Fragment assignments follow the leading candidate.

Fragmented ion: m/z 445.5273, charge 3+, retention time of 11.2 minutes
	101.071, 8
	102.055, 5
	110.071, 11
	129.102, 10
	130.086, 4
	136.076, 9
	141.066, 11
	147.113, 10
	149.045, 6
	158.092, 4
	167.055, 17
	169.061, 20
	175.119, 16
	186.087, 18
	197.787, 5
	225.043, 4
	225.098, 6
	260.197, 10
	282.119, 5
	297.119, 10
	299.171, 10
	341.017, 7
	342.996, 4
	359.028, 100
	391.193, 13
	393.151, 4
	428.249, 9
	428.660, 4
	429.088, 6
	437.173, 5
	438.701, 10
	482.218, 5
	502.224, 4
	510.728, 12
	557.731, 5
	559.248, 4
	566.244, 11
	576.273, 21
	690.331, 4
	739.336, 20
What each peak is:
* 576.273 = y5
* 169.061 = b2-NH3
* 739.336 = y6
* 186.087 = b2
* 175.119 = y1
* 391.193 = y3
* 510.728 = y9^2
* 110.071 = Imm-H
* 566.244 = y10-H2O^2
* 438.701 = y7^2
* 297.119 = b3-H2O
* 136.076 = Imm-Y
* 101.071 = a1
* 225.098 = internal SH
* 282.119 = internal GSH
* 482.218 = y8^2
* 502.224 = y4-NH3
* 559.248 = y5-NH3
* 158.092 = a2
What it could be:
  QGQ(deam)GSHYGQTDR	about even
  Q(deam)GQGSHYGQTDR	about even
Species: Homo sapiens

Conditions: The analysed material came from Homo sapiens. Conditions of this sample: material: saliva; clinical group: healthy; fraction: 7. The proteins had been digested by trypsin. Fragmentation = HCD.